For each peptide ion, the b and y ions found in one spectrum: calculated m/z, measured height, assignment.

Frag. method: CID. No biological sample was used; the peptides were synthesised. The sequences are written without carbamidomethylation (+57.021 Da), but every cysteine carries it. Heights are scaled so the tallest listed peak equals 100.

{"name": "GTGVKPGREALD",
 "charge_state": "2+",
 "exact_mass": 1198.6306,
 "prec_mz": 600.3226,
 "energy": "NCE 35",
 "ms2": [[216.0979,1,"b3"],[247.1288,1,"y2"],[299.1714,1,"b7++"],[315.1663,7,"b4"],[318.1660,1,"y3"],[377.2219,4,"b8++"],[379.1956,1,"y7++"],[441.7432,2,"b9++"],[443.2431,13,"y8++"],[443.2613,13,"b5"],[447.2086,1,"y4"],[477.2618,6,"b10++"],[492.7773,1,"y9++"],[521.2880,7,"y10++"],[533.8038,23,"b11++"],[540.3140,1,"b6"],[571.8118,3,"y11++"],[603.3097,1,"y5"],[660.3311,4,"y6"],[753.4366,3,"b8"],[757.3839,100,"y7"],[882.4792,1,"b9"],[885.4789,18,"y8"],[953.5163,1,"b10"],[984.5472,1,"y9"],[1041.5687,1,"y10"],[1066.6003,1,"b11"],[1142.6165,1,"y11"]]}

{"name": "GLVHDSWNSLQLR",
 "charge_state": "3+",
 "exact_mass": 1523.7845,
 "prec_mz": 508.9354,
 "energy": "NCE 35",
 "ms2": [[144.6051,1,"y2++"],[171.1128,2,"b2"],[175.1190,5,"y1"],[204.1237,1,"b4++"],[261.6372,1,"b5++"],[270.1812,2,"b3"],[288.2030,20,"y2"],[365.7140,1,"y6++"],[407.2401,4,"b4"],[416.2616,100,"y3"],[458.7536,4,"y7++"],[498.7303,16,"b9++"],[502.2696,1,"y8++"],[522.2671,2,"b5"],[529.3456,54,"y4"],[555.2723,1,"b10++"],[559.7831,1,"y9++"],[609.2991,8,"b6"],[616.3777,57,"y5"],[619.3016,16,"b11++"],[628.3126,1,"y10++"],[675.8437,8,"b12++"],[677.8467,6,"y11++"],[730.4206,21,"y6"],[734.3888,1,"y12++"],[795.3784,27,"b7"],[909.4213,14,"b8"],[916.4999,1,"y7"],[996.4534,6,"b9"],[1109.5375,1,"b10"],[1118.5588,1,"y9"],[1237.5961,1,"b11"]]}

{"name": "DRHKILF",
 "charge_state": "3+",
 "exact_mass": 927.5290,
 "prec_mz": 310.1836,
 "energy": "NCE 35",
 "ms2": [[166.0863,52,"y1"],[205.1008,5,"b3++"],[260.6783,2,"y4++"],[269.1483,9,"b4++"],[272.1353,8,"b2"],[279.1703,4,"y2"],[325.6903,18,"b5++"],[329.2078,3,"y5++"],[382.2323,100,"b6++"],[392.2544,6,"y3"],[407.2583,2,"y6++"],[409.1942,21,"b3"],[520.3494,4,"y4"],[537.2892,3,"b4"],[650.3733,1,"b5"]]}

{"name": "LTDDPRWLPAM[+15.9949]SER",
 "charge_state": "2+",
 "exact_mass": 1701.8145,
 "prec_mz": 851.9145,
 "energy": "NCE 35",
 "ms2": [[304.1616,1,"y2"],[330.1660,1,"b3"],[391.1936,1,"y3"],[410.2051,1,"y7++"],[445.1929,1,"b4"],[499.2587,1,"b8++"],[503.2448,1,"y8++"],[538.2290,1,"y4"],[542.2457,1,"b5"],[547.7851,1,"b9++"],[581.2953,1,"y9++"],[583.3036,1,"b10++"],[609.2661,1,"y5"],[629.8217,100,"y10++"],[656.8214,1,"b11++"],[687.3351,1,"y11++"],[698.3468,1,"b6"],[700.3373,1,"b12++"],[706.3188,2,"y6"],[764.8586,1,"b13++"],[795.3725,1,"y13++"],[884.4261,1,"b7"],[997.5101,1,"b8"],[1005.4822,1,"y8"],[1094.5629,1,"b9"],[1165.6000,1,"b10"],[1258.6361,1,"y10"],[1312.6354,1,"b11"],[1399.6675,1,"b12"],[1488.6899,1,"y12"],[1528.7101,1,"b13"]]}

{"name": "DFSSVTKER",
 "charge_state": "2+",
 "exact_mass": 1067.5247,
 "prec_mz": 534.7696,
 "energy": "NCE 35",
 "ms2": [[175.1190,13,"y1"],[263.1026,18,"b2"],[267.1557,1,"y4++"],[304.1616,12,"y2"],[316.6899,2,"y5++"],[350.1347,7,"b3"],[360.2060,11,"y6++"],[403.7220,64,"y7++"],[432.2565,14,"y3"],[437.1667,1,"b4"],[477.2562,100,"y8++"],[632.3726,24,"y5"],[637.2828,2,"b6"],[719.4046,37,"y6"],[765.3777,1,"b7"],[806.4366,55,"y7"],[894.4203,11,"b8"]]}

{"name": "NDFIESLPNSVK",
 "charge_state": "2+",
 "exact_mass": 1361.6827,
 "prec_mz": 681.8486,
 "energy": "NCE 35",
 "ms2": [[230.0771,4,"b2"],[246.1812,1,"y2"],[329.2001,1,"y6++"],[333.2133,2,"y3"],[377.1456,61,"b3"],[437.2375,1,"y8++"],[447.2562,2,"y4"],[490.2296,28,"b4"],[544.3090,98,"y5"],[567.3137,5,"y10++"],[619.2722,18,"b5"],[624.8271,4,"y11++"],[657.3930,28,"y6"],[706.3043,10,"b6"],[744.4250,48,"y7"],[819.3883,34,"b7"],[873.4677,100,"y8"],[916.4411,2,"b8"],[986.5517,50,"y9"],[1030.4840,2,"b9"],[1117.5160,3,"b10"],[1133.6201,8,"y10"],[1216.5845,8,"b11"],[1248.6471,1,"y11"]]}

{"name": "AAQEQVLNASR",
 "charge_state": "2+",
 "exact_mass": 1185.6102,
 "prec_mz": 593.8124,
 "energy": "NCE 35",
 "ms2": [[175.1190,5,"y1"],[262.1510,31,"y2"],[271.1401,7,"b3"],[280.6612,1,"y5++"],[330.1954,1,"y6++"],[333.1881,40,"y3"],[394.2247,1,"y7++"],[400.1827,19,"b4"],[447.2310,100,"y4"],[522.7753,67,"y9++"],[528.2413,27,"b5"],[558.2938,10,"y10++"],[560.3151,90,"y5"],[627.3097,49,"b6"],[659.3835,51,"y6"],[740.3937,66,"b7"],[787.4421,37,"y7"],[854.4366,21,"b8"],[916.4847,37,"y8"],[925.4738,33,"b9"],[1012.5058,21,"b10"],[1044.5432,2,"y9"],[1115.5803,1,"y10"]]}

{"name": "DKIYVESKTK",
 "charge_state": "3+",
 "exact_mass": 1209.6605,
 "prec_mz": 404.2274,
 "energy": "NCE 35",
 "ms2": [[147.1128,16,"y1"],[179.1103,1,"b3++"],[232.1474,78,"y4++"],[244.1292,17,"b2"],[248.1605,17,"y2"],[296.6687,15,"y5++"],[310.1761,15,"b5++"],[346.2029,27,"y6++"],[357.2133,16,"b3"],[374.6974,23,"b6++"],[376.2554,30,"y3"],[418.2134,3,"b7++"],[427.7346,28,"y7++"],[463.2875,90,"y4"],[482.2609,10,"b8++"],[484.2766,100,"y8++"],[520.2766,74,"b4"],[532.7848,50,"b9++"],[548.3240,23,"y9++"],[592.3301,84,"y5"],[619.3450,31,"b5"],[691.3985,21,"y6"],[748.3876,10,"b6"],[835.4196,1,"b7"],[854.4618,2,"y7"],[963.5146,1,"b8"],[967.5459,1,"y8"]]}

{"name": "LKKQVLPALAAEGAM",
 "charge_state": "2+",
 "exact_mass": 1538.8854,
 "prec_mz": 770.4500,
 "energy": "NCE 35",
 "ms2": [[221.0954,1,"y2"],[242.1863,2,"b2"],[278.1169,1,"y3"],[370.2813,2,"b3"],[404.2762,1,"b7++"],[407.1595,3,"y4"],[478.1966,5,"y5"],[496.3368,1,"b9++"],[498.3398,3,"b4"],[531.8553,3,"b10++"],[549.2337,5,"y6"],[567.3739,5,"b11++"],[597.4083,16,"b5"],[631.8952,26,"b12++"],[660.4059,18,"b13++"],[662.3178,4,"y7"],[695.9245,100,"b14++"],[710.4923,68,"b6"],[713.9080,11,"y14++"],[733.3549,2,"y8"],[807.5451,3,"b7"],[830.4077,63,"y9"],[878.5822,7,"b8"],[943.4918,16,"y10"],[991.6663,24,"b9"],[1042.5602,1,"y11"],[1062.7034,20,"b10"],[1133.7405,13,"b11"],[1170.6188,2,"y12"],[1262.7831,4,"b12"],[1298.7137,7,"y13"],[1319.8046,1,"b13"],[1390.8417,1,"b14"],[1426.8086,1,"y14"]]}

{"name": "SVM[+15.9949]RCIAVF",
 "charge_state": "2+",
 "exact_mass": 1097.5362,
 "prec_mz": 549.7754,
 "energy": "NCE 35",
 "ms2": [[166.0863,4,"y1"],[187.1077,1,"b2"],[265.1547,11,"y2"],[325.6411,1,"b5++"],[334.1431,1,"b3"],[336.1918,2,"y3"],[382.1831,1,"b6++"],[383.2074,1,"y6++"],[417.7017,26,"b7++"],[449.2758,1,"y4"],[456.7251,2,"y7++"],[467.2359,100,"b8++"],[490.2442,1,"b4"],[506.2593,1,"y8++"],[609.3065,1,"y5"],[650.2749,1,"b5"],[763.3589,10,"b6"],[765.4076,1,"y6"],[834.3961,31,"b7"],[912.4430,2,"y7"],[933.4645,17,"b8"]]}

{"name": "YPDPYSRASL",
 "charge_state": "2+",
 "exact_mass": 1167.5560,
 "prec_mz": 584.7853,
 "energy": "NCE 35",
 "ms2": [[219.1339,2,"y2"],[261.1234,9,"b2"],[267.1557,1,"y5++"],[290.1711,1,"y3"],[348.6874,4,"y6++"],[376.1503,41,"b3"],[397.2138,22,"y7++"],[440.2034,2,"b7++"],[446.2722,8,"y4"],[454.7273,20,"y8++"],[473.2031,1,"b4"],[475.7220,4,"b8++"],[503.2536,52,"y9++"],[519.2380,14,"b9++"],[533.3042,11,"y5"],[636.2664,2,"b5"],[696.3675,10,"y6"],[723.2985,1,"b6"],[793.4203,100,"y7"],[879.3995,1,"b7"],[908.4472,38,"y8"],[950.4366,3,"b8"],[1005.5000,6,"y9"],[1037.4686,2,"b9"]]}

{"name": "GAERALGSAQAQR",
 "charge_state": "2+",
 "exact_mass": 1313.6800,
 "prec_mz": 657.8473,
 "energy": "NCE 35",
 "ms2": [[258.1085,1,"b3"],[303.1775,2,"y2"],[359.1855,1,"y7++"],[374.2146,8,"y3"],[407.2143,2,"b9++"],[414.2096,22,"b4"],[415.7276,5,"y8++"],[451.2462,3,"y9++"],[471.2436,3,"b10++"],[485.2467,9,"b5"],[502.2732,4,"y4"],[506.7621,4,"b11++"],[529.2967,100,"y10++"],[573.3104,12,"y5"],[593.8180,7,"y11++"],[598.3307,20,"b6"],[629.3365,4,"y12++"],[655.3522,1,"b7"],[660.3423,1,"y6"],[717.3638,61,"y7"],[742.3842,9,"b8"],[813.4213,15,"b9"],[830.4479,46,"y8"],[901.4850,55,"y9"],[941.4799,31,"b10"],[1012.5170,20,"b11"],[1057.5861,1,"y10"],[1140.5756,36,"b12"]]}